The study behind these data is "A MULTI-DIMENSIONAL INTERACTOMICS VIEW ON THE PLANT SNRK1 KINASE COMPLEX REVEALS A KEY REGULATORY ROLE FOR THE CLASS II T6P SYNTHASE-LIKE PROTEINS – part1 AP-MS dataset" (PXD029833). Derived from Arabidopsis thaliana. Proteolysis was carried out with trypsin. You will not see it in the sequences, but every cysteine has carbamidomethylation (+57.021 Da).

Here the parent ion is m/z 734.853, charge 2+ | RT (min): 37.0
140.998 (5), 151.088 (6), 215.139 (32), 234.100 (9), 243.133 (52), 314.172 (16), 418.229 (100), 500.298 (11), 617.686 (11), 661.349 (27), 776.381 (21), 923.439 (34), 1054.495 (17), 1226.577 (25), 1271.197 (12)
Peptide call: IEATMFDGSVPSSK - very strong, 99%
Modifications: none
Molecular formula: C63H101N15O23S
Calculated mass: 1467.6915 Da
Intensity explained: 86%
Cleavages seen: 7 of 13
Neutral mass: 1467.691 Da
Residues whose order the peaks leave open: I1-E2, G8-V10, P11-K14
Matched peaks: y4 (418.229) | y7 (661.349) | y8 (776.381) | y9 (923.439) | y10 (1054.495) | y12 (1226.577) | b2 (243.133) | b3 (314.172) | a2 (215.139)